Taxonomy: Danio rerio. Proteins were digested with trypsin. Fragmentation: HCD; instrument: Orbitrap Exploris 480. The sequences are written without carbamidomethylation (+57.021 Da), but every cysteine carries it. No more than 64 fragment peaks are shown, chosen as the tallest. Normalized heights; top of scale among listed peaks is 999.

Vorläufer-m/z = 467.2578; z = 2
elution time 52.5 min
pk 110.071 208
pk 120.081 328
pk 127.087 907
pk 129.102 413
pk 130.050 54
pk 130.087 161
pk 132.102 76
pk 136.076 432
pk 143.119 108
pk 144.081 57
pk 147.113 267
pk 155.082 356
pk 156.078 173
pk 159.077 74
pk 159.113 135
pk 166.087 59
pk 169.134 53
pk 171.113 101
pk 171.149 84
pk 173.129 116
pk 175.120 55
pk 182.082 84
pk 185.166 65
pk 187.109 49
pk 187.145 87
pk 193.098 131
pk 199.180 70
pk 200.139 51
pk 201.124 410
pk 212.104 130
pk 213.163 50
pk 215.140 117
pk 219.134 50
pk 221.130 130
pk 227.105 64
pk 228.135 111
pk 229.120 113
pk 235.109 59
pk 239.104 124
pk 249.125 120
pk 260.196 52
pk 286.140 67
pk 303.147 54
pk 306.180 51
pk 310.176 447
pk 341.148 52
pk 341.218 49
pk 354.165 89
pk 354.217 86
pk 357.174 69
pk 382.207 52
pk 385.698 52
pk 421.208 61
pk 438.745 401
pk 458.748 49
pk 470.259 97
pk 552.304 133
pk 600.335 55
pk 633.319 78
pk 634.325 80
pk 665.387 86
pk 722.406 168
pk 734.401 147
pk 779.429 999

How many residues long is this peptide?
A total of 9 residues.

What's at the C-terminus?
Lysine (K).

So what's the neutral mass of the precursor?
The m/z less the proton mass (1.00728), all multiplied by 2, is 932.501 Da.

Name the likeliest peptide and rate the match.
1. GPGGLLEYK (confidence 99%)

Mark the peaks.
147.113 y_1, 310.176 y_2, 552.304 y_4, 665.387 y_5, 722.406 y_6, 779.429 y_7, 438.745 y_8++, 155.082 b_2, 212.104 b_3, 382.207 b_5, 129.102 y_1-H2O, 130.087 y_1-NH3, 421.208 y_3-H2O, 127.087 a_2, 143.119 internal-GL-CO, 171.113 internal-GL, 228.135 internal-GGL, 341.218 internal-GGLL, 136.076 Imm-Y

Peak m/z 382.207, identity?
At m/z 382.207: b_5, corresponding to the first 5 residues (GPGGL), charge 1+.

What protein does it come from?
NADH-cytochrome b5 reductase (cyb5r1, Q7ZVF8), residues 147 to 155.

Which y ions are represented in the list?
y1, y2, y4, y5, y6, y7 and y8.